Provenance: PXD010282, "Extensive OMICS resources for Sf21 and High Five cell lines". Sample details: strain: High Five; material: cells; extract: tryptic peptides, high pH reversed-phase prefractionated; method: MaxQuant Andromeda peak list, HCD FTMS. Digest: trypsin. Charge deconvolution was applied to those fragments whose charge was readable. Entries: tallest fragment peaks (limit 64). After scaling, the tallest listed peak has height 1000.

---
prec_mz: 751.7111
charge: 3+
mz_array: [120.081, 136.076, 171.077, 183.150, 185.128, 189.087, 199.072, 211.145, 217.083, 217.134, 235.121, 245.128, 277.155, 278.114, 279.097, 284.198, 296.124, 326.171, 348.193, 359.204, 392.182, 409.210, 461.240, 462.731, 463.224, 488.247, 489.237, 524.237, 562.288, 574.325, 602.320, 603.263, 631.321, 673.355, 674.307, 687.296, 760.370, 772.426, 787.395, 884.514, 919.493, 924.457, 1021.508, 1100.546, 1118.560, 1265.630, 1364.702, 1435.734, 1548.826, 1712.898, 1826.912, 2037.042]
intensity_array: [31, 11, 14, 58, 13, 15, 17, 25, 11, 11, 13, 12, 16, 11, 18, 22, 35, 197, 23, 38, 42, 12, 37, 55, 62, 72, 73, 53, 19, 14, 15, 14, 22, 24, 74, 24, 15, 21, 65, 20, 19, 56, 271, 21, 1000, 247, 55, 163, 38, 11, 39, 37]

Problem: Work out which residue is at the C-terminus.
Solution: Arginine, i.e. R.

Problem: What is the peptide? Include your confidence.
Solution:
  ESPLDYIAVFPPHIADEPSR, very strong, 99%

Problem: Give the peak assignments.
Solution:
| m/z | ion |
|---|---|
| 120.081 | immonium F |
| 136.076 | immonium Y |
| 183.150 | internal PL-CO |
| 185.128 | internal IA |
| 189.087 | a2 |
| 199.072 | b2-H2O |
| 211.145 | internal PL |
| 217.083 | b2 |
| 235.121 | internal PH |
| 245.128 | y2-NH3 |
| 277.155 | internal YI |
| 279.097 | internal DY |
| 284.198 | internal IAV |
| 296.124 | b3-H2O |
| 326.171 | internal PLD |
| 348.193 | internal YIA |
| 359.204 | y3 |
| 392.182 | internal LDY |
| 409.210 | b4-H2O |
| 462.731 | y8++ |
| 488.247 | y4 |
| 489.237 | internal PLDY |
| 524.237 | b5-H2O |
| 602.320 | internal PLDYI |
| 631.321 | internal PPHIAD |
| 673.355 | internal PLDYIA |
| 674.307 | y6 |
| 687.296 | b6-H2O |
| 787.395 | y7 |
| 924.457 | y8 |
| 1021.508 | y9 |
| 1100.546 | y10-H2O |
| 1118.560 | y10 |
| 1265.630 | y11 |
| 1364.702 | y12 |
| 1435.734 | y13 |
| 1548.826 | y14 |
| 1826.912 | y16 |
| 2037.042 | y18 |

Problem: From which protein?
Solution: Flavin reductase (NADPH) (LOC113504959, A0A7E5WRL5, Trichoplusia ni), residues 141 to 160.

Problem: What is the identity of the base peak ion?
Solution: m/z 1118.560 corresponds to y10, i.e. the last 10 residues (PPHIADEPSR), charge 1+.